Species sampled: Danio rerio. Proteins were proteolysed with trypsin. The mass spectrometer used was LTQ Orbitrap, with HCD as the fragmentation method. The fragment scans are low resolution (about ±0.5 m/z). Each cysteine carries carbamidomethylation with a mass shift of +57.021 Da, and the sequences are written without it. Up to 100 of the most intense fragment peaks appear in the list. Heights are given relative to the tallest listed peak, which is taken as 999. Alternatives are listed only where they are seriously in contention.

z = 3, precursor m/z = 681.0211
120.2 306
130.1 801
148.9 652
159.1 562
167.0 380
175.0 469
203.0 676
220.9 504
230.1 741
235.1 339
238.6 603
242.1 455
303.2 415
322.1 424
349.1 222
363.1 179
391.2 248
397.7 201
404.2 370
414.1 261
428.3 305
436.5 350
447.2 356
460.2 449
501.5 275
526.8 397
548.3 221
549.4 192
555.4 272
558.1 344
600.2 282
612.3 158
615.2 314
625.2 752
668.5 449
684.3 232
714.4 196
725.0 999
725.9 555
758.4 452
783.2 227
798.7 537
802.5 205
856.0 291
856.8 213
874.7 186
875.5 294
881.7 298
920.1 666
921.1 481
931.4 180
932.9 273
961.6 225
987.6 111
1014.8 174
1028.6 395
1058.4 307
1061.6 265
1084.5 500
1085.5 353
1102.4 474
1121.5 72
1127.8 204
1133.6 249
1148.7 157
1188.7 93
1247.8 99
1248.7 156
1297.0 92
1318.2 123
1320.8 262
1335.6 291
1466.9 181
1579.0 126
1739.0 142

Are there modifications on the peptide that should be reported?
None to report.

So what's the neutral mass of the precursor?
2040.041 Da; that is (m/z − 1.00728) times 3.

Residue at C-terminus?
Arginine (R).

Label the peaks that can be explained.
175.0 y1 | 322.1 y2 | 548.3 y4 | 931.4 y8 | 349.1 y9^3 | 1248.7 y11 | 625.2 y11^2 | 1335.6 y12 | 668.5 y12^2 | 725.0 y13^2 | 798.7 y14^2 | 856.0 y15^2 | 920.1 y17^2 | 203.0 b2 | 612.3 b12^2 | 961.6 y18-H2O^2 | 242.1 b3-H2O | 120.2 imm F

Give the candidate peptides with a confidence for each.
TTGADFISFGLLGGRPEFR, 0.99

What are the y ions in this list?
y1, y2, y4, y8, y9, y11, y12, y13, y14, y15 and y17.

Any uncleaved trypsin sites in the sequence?
No missed sites.